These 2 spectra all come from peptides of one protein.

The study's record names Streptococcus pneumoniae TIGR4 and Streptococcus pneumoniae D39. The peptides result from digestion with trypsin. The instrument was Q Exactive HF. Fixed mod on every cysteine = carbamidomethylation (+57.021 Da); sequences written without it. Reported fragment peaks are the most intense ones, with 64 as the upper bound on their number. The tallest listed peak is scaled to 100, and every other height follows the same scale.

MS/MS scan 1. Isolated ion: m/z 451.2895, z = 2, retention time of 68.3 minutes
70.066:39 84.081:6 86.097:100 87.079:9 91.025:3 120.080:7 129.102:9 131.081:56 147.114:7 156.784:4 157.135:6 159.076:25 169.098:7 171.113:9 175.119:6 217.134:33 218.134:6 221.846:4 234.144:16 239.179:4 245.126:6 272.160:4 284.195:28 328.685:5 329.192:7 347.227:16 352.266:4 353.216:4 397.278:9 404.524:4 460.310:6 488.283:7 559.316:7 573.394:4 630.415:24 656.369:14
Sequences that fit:
  SAIGLILSK	0.99
Matched peaks: 86.10 immonium L/I | 131.08 a2 | 284.20 int IGL | 159.08 b2 | 630.42 y6 | 347.23 y3 | 234.14 y2 | 171.11 int IG | 397.28 int IGLI | 129.10 y1-18 | 147.11 y1 | 460.31 y4 | 84.08 immonium K-17 | 272.16 b3 | 573.39 y5

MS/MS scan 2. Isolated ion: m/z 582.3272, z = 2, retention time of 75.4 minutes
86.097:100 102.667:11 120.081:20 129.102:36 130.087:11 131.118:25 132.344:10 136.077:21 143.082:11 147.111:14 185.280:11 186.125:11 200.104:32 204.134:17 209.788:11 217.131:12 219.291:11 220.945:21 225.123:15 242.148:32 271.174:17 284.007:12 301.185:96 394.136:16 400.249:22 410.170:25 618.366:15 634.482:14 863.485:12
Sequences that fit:
  IQFDFIVPGK	0.99
Matched peaks: 86.10 immonium L/I | 301.19 y3 | 129.10 y1-18 | 242.15 b2 | 410.17 int FDF | 400.25 y4 | 120.08 immonium F | 204.13 y2 | 225.12 b2-17 | 147.11 y1 | 130.09 y1-17

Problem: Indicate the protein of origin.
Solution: Capsular polysaccharide biosynthesis protein Cps4H (cps4H, A0A0H2UNF4, Streptococcus pneumoniae).

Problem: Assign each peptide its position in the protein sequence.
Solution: IQFDFIVPGK (32-41), SAIGLILSK (93-101).

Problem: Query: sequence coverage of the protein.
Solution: 19/372 residues (5%).